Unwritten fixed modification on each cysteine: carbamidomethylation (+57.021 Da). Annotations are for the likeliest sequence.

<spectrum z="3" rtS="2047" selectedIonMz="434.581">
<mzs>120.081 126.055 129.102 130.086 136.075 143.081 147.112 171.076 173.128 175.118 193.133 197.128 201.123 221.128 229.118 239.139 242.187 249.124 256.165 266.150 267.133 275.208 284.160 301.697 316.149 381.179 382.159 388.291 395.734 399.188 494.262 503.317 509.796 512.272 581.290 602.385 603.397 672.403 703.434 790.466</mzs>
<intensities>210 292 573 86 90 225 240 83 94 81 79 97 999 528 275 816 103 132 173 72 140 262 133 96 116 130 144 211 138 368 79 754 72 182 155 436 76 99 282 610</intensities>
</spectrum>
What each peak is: y1-H2O (129.10) | y1-NH3 (130.09) | a1 (143.08) | y1 (147.11) | b1 (171.08) | LS-CO internal (173.13) | LS internal (201.12) | ID internal (229.12) | LK internal (242.19) | a2 (256.17) | b2-H2O (266.15) | b2-NH3 (267.13) | y2 (275.21) | b2 (284.16) | y5++ (301.70) | DLS internal (316.15) | b3-H2O (381.18) | b3-NH3 (382.16) | y3 (388.29) | y7++ (395.73) | b3 (399.19) | b4-H2O (494.26) | y4 (503.32) | y9++ (509.80) | b4 (512.27) | b5-H2O (581.29) | y5 (602.39) | y6 (703.43) | y7 (790.47)
Best hit: [Acetyl]-QIDLSTVDLKK, probability 0.99
Modifications: acetylation on the N-terminus | Chemical formula: C57H100N14O20 | Calculated mass: 1300.7238 Da | Cleavages seen: 10 of 10 | Protein's organism: Homo sapiens | Neutral mass: 1300.721 Da

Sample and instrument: The sample is from Homo sapiens. Proteins were proteolysed with trypsin. Spectra were acquired by HCD fragmentation.